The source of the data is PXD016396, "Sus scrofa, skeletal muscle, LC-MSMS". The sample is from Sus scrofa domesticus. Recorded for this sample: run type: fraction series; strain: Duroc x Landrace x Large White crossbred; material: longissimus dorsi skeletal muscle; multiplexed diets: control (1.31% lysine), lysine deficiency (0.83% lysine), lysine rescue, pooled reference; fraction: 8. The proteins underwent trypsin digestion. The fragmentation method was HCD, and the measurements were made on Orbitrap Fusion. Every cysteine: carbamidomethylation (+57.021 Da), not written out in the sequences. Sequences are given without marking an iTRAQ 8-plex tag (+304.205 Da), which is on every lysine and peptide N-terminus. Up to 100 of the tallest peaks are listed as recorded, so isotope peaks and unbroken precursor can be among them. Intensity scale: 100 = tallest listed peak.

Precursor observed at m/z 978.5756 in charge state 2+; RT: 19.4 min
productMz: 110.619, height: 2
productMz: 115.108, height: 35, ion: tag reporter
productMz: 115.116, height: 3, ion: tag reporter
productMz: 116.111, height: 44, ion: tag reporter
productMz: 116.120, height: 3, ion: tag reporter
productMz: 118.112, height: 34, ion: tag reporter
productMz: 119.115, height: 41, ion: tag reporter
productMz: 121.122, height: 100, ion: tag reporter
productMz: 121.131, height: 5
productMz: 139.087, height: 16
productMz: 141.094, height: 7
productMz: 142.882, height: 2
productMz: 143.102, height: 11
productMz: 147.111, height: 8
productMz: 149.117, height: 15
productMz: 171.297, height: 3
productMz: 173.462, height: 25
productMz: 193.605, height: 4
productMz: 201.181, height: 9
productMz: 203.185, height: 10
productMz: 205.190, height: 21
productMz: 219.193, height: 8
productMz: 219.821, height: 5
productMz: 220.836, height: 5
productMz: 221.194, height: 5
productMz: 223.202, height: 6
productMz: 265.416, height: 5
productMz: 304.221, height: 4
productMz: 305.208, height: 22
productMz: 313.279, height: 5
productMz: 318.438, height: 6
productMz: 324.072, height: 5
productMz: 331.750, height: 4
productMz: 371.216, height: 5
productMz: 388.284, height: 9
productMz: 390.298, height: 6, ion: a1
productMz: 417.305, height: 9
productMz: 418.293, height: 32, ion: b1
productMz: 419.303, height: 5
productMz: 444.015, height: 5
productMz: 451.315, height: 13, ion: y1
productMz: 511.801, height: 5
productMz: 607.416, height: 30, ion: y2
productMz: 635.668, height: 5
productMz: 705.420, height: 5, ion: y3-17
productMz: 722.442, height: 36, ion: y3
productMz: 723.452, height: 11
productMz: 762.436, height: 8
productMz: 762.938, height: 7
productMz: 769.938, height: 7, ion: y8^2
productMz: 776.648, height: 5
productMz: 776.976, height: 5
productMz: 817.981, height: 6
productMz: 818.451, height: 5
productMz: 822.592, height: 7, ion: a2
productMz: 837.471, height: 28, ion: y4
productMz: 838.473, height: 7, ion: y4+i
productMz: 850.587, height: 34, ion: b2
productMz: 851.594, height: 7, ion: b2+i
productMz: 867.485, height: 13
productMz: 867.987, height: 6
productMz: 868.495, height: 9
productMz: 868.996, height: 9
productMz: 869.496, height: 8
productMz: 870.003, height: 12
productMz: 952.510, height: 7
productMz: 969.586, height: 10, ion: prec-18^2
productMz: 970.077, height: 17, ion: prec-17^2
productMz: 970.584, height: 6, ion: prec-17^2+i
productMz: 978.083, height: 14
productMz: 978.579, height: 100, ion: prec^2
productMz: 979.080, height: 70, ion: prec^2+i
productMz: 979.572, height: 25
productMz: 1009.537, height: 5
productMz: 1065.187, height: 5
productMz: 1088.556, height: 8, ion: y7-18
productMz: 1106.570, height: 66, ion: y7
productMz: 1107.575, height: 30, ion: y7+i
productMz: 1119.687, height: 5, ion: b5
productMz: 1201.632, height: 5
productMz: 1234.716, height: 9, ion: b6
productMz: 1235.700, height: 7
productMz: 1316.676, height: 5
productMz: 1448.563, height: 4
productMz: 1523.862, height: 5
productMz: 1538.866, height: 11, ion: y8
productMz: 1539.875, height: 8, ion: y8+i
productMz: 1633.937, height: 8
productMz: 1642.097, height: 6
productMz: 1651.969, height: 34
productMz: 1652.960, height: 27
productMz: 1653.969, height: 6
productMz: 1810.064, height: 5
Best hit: IKPGDDDRK
P(correct): 99%
Chemical formula: C64[13C]21H146N23[15N]3O25 | Monoisotopic mass: 1955.1568 Da | Precursor mass error: -10.3 ppm | Share of listed intensity explained: 60% | Bonds covered: 6 of 8 | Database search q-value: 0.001